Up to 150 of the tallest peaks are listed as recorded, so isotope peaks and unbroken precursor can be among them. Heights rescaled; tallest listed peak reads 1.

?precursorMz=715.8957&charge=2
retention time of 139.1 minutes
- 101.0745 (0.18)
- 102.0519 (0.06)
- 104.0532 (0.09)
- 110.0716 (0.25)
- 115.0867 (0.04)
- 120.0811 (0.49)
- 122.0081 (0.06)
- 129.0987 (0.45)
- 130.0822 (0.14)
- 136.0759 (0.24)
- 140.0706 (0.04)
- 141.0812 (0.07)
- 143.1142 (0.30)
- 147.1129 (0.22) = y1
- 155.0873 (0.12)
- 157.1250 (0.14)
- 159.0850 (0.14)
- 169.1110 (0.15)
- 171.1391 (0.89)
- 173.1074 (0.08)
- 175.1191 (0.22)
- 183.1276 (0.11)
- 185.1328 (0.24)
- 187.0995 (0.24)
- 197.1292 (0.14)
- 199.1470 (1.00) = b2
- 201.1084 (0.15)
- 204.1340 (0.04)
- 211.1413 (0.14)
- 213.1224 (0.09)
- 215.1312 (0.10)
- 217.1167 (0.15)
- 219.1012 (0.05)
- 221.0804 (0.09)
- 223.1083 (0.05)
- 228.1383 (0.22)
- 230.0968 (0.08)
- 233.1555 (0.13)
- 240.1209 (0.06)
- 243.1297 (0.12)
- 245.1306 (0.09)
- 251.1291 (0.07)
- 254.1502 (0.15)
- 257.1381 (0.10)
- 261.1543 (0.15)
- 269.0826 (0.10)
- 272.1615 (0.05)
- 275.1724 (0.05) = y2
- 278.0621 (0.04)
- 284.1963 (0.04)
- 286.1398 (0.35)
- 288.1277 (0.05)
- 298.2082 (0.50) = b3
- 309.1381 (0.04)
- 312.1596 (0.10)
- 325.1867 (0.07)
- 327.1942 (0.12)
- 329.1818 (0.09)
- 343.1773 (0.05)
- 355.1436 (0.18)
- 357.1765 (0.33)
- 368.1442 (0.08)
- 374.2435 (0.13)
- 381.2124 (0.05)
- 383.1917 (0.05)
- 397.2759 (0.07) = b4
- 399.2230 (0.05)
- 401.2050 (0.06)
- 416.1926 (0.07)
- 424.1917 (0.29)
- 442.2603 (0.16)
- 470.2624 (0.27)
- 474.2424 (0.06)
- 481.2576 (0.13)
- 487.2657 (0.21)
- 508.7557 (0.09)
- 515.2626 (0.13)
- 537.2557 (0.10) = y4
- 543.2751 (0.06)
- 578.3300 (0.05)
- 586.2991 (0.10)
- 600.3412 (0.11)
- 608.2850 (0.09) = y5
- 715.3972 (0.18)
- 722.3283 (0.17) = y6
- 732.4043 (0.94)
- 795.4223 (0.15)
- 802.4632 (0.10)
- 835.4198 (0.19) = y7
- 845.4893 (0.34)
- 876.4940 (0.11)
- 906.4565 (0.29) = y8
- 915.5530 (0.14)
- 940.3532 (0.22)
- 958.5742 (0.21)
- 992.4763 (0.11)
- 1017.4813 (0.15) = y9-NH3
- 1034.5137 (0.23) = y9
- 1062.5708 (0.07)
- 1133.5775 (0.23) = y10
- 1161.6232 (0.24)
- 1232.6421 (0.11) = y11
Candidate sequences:
- VVVVQAINALC(mmts)QK	confident
Monoisotopic mass: 1429.7785 Da; Mass error: -1.2 ppm; Bonds covered: 10 of 12; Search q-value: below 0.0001; Measured neutral mass: 1429.777 Da; Order not shown by the fragments: L10-C11

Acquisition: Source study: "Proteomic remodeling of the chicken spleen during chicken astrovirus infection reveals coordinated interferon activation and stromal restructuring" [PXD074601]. Source organism: Gallus gallus. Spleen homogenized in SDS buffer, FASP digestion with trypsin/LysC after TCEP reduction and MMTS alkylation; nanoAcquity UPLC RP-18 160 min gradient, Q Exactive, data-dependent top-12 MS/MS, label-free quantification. Sample conditions: strain: specific-pathogen-free White Leghorn; material: spleen; time: 4 days post-infection. Digest: trypsin. Spectra from Q Exactive.